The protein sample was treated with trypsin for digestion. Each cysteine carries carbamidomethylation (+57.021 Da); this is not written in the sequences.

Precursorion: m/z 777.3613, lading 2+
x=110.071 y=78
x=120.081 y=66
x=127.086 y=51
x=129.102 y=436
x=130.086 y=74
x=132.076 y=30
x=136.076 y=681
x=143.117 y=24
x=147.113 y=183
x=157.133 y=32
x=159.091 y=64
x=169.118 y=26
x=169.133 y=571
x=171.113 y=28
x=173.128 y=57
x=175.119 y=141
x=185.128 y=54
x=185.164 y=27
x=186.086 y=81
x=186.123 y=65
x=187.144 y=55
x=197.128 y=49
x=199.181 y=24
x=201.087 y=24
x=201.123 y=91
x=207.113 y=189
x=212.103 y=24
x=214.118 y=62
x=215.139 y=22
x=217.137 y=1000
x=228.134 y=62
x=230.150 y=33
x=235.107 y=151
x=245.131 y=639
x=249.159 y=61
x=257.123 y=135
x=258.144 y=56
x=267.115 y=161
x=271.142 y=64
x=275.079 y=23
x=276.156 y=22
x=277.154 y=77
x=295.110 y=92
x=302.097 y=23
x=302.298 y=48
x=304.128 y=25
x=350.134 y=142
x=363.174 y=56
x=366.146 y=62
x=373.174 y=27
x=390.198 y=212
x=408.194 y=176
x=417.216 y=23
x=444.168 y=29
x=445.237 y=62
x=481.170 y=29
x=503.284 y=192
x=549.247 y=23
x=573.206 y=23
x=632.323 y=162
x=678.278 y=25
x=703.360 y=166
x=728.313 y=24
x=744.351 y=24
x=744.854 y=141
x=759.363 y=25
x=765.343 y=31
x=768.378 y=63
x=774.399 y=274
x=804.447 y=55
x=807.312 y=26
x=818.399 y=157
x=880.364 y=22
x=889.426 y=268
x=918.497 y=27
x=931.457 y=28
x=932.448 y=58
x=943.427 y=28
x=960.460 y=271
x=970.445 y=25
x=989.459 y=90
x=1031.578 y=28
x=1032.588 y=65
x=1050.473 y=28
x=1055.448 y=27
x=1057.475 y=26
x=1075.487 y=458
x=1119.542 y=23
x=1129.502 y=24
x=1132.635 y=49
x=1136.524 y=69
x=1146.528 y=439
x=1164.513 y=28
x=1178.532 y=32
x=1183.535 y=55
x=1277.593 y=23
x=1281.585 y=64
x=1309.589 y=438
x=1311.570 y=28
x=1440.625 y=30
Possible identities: {"IMYADADAAELNEK": 0.99}
PTMs: none
Formula: C66H104N16O25S
Error: +0.1 ppm
Bonds covered: 13 of 13
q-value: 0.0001
Residues the ladder does not order: none
Peak identities:
y1 147.113
y2 276.156
y3 390.198
y4 503.284
y5 632.323
y6 703.360
y7 774.399
y8 889.426
y9 960.460
y10 1075.487
y11 1146.528
y12 1309.589
y13 1440.625
b2 245.131
b3 408.194
b11 1164.513
y1-18 129.102
y1-17 130.086
y2-18 258.144
y3-17 373.174
y9-17 943.427
y10-18 1057.475
y11-17 1129.502
a2 217.137
a11 1136.524
internal AE 201.087
internal YA-28 207.113
internal LN 228.134
internal YA 235.107
internal MY-28 267.115
internal MY 295.110
internal DAD 302.097
internal YAD 350.134
internal MYA 366.146
imm. Y 136.076